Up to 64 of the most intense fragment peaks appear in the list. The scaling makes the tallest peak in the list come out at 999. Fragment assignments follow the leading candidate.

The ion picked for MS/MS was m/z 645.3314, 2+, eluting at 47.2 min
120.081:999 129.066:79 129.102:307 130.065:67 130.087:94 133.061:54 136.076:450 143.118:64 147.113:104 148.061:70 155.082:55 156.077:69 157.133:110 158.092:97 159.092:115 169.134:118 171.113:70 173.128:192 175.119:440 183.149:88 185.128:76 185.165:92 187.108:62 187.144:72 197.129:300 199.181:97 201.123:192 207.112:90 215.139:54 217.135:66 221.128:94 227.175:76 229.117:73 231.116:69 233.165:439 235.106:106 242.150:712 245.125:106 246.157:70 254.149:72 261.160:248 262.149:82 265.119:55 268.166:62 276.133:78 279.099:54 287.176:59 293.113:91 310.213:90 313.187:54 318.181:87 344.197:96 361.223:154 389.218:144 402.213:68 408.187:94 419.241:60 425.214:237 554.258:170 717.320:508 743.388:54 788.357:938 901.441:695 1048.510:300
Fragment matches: 175.119 y1 +R | 262.149 y2 +S | 425.214 y3 +Y | 554.258 y4 +E | 717.320 y5 +Y | 788.357 y6 +A | 901.441 y7 +L | 1048.510 y8 +F | 129.066 b2 +GA | 242.150 b3 +L | 389.218 b4 +F | 158.092 y1-NH3 | 245.125 y2-NH3 | 408.187 y3-NH3 | 361.223 a4 | 157.133 AL-CO internal | 185.128 AL internal | 207.112 AY-CO internal | 233.165 LF-CO internal | 235.106 AY internal | 261.160 LF internal | 265.119 YE-CO internal | 293.113 YE internal | 120.081 immonium F | 136.076 immonium Y
Rank 1: GALFLAYEYSR (confidence 0.99)
Elemental formula: C61H88N14O17
Backbone bonds with an ion: 9 of 10
Protein: Mitochondrial ornithine transporter 1 (Slc25a15, Q9WVD5)
Observed mass: 1288.648 Da
Specificity: one end was not made by the enzyme
Residues whose order the peaks leave open: G1-A2

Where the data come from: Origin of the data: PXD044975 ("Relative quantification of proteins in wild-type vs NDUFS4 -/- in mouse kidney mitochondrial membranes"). organism=Mus musculus. Recorded for this sample: material: kidney mitochondrial membranes; genotype: wild type; health: healthy; time: age 4-5 weeks. Cleavage enzyme: trypsin. Fragmentation: HCD; instrument: Q Exactive HF.